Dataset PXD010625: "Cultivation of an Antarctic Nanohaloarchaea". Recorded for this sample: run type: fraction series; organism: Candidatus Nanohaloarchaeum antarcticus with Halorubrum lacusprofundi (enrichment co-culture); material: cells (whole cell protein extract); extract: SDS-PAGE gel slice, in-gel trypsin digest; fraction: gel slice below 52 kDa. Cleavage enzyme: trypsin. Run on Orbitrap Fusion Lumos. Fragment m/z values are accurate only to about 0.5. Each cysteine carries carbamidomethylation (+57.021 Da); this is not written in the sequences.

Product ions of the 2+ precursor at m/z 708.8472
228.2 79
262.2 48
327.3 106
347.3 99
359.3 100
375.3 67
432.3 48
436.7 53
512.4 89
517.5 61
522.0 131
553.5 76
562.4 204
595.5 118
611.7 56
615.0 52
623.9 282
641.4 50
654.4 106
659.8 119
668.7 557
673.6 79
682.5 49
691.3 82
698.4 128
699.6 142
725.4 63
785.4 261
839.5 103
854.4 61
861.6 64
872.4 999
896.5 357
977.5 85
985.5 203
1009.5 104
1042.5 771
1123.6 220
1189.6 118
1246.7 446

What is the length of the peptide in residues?
A total of 14 residues.

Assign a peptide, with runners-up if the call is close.
AVGFGISSGEHAER
ID confidence: almost certain

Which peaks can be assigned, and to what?
228.2: b3; 347.3: a4; 432.3: b5; 436.7: y8^2; 512.4: y4; 517.5: a6; 522.0: y10^2 or b11^2; 595.5: y11^2; 615.0: y12-H2O^2; 623.9: y12^2; 641.4: y5; 673.6: y13^2; 698.4: y6; 785.4: y7; 854.4: y8-H2O; 872.4: y8; 985.5: y9; 1042.5: y10; 1189.6: y11; 1246.7: y12